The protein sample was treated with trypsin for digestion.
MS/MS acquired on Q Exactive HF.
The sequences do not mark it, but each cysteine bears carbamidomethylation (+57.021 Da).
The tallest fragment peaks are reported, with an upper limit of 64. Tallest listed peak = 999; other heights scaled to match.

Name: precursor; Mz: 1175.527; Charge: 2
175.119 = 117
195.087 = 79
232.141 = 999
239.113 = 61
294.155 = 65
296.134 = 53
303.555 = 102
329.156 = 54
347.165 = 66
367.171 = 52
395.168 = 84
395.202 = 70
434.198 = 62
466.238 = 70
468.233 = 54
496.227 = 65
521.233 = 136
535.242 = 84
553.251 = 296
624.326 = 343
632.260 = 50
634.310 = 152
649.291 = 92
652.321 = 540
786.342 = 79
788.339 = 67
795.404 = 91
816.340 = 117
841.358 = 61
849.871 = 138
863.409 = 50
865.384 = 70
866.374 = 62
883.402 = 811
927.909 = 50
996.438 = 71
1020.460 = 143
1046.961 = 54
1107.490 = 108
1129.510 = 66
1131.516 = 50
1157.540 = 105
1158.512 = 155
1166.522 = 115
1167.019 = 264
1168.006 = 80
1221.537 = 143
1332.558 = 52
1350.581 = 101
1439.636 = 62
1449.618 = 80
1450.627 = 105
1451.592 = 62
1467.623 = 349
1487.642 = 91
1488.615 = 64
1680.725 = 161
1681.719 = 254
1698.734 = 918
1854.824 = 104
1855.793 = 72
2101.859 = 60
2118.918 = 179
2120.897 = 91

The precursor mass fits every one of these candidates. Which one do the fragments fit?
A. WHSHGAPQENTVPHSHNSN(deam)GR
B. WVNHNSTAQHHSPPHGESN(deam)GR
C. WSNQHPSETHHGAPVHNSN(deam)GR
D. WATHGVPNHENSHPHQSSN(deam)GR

The answer is D, WATHGVPNHENSHPHQSSN(deam)GR. Ion types: b and y; matched: 7 for A, 5 for B, 5 for C and 25 for D.

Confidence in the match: almost certain, 99%
Fragment assignments: y1 = 175.119 | y2 = 232.141 | y3 = 347.165 | y4 = 434.198 | y5 = 521.233 | y6 = 649.291 | y7 = 786.342 | y8 = 883.402 | y9 = 1020.460 | y10 = 1107.490 | y11 = 1221.537 | y12 = 1350.581 | y13 = 1487.642 | y15 = 1698.734 | y15(2+) = 849.871 | y17 = 1854.824 | y17(2+) = 927.909 | y18(2+) = 996.438 | y19(2+) = 1046.961 | b4 = 496.227 | b5 = 553.251 | b6 = 652.321 | b8 = 863.409 | b10 = 1129.510 | b19 = 2118.918 | y3-H2O = 329.156 | y6-NH3 = 632.260 | y8-H2O = 865.384 | y8-NH3 = 866.374 | y12-H2O = 1332.558 | y15-H2O = 1680.725 | y15-NH3 = 1681.719 | y15-NH3(2+) = 841.358 | b5-H2O = 535.242 | b6-H2O = 634.310 | b13-H2O = 1449.618 | b13-NH3 = 1450.627 | b19-NH3 = 2101.859 | a4 = 468.233 | a6 = 624.326 | p-H2O(2+) = 1166.522 | p-NH3(2+) = 1167.019 | internal HG = 195.087 | internal TH = 239.113 | internal HGV = 294.155 | internal THG = 296.134 | internal ATHG = 367.171 | internal THGV = 395.202